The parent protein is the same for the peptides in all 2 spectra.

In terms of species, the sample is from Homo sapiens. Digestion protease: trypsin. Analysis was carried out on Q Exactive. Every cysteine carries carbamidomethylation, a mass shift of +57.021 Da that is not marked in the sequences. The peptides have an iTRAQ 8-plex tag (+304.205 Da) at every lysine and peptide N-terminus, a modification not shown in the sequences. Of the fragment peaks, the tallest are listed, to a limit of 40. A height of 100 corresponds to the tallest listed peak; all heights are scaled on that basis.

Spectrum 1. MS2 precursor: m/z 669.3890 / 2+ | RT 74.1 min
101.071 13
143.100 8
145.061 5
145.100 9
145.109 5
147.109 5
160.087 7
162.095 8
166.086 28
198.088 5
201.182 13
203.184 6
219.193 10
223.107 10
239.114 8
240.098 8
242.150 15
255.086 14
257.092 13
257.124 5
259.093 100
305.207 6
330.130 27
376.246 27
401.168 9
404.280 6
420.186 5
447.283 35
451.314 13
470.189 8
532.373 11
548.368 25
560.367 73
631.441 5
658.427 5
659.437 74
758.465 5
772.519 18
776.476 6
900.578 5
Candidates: {"AALVIQQSGF": 0.99}
Marked peaks:
101.071 13 imm Q
143.100 8 none
145.061 5 SG internal
145.100 9 none
145.109 5 none
147.109 5 none
160.087 7 none
162.095 8 none
166.086 28 y1
198.088 5 none
201.182 13 none
203.184 6 none
219.193 10 none
223.107 10 y2
239.114 8 none
240.098 8 none
242.150 15 IQ internal
255.086 14 none
257.092 13 none
257.124 5 QQ internal
259.093 100 none
305.207 6 none
330.130 27 none
376.246 27 b1
401.168 9 none
404.280 6 none
420.186 5 y4-18
447.283 35 b2
451.314 13 none
470.189 8 none
532.373 11 a3
548.368 25 none
560.367 73 b3
631.441 5 a4
658.427 5 none
659.437 74 b4
758.465 5 none
772.519 18 b5
776.476 6 none
900.578 5 b6

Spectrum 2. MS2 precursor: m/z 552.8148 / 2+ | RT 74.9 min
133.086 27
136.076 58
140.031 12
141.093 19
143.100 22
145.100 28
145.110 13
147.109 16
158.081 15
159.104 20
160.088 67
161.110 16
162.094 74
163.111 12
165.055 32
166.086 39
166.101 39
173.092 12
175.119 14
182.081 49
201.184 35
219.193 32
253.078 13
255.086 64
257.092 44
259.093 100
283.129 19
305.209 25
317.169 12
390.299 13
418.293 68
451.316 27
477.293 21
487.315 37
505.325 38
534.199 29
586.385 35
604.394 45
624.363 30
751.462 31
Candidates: {"ISVFATY": 0.99}
Marked peaks:
133.086 27 none
136.076 58 imm Y
140.031 12 none
141.093 19 none
143.100 22 none
145.100 28 none
145.110 13 none
147.109 16 none
158.081 15 none
159.104 20 none
160.088 67 none
161.110 16 none
162.094 74 none
163.111 12 none
165.055 32 none
166.086 39 none
166.101 39 none
173.092 12 none
175.119 14 none
182.081 49 y1
201.184 35 none
219.193 32 none
253.078 13 none
255.086 64 none
257.092 44 none
259.093 100 none
283.129 19 y2
305.209 25 cleaved tag
317.169 12 none
390.299 13 a1
418.293 68 b1
451.316 27 none
477.293 21 none
487.315 37 b2-18
505.325 38 b2
534.199 29 none
586.385 35 b3-18
604.394 45 b3
624.363 30 none
751.462 31 b4

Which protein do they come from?
Collagen alpha-1(XII) chain (COL12A1, Q99715).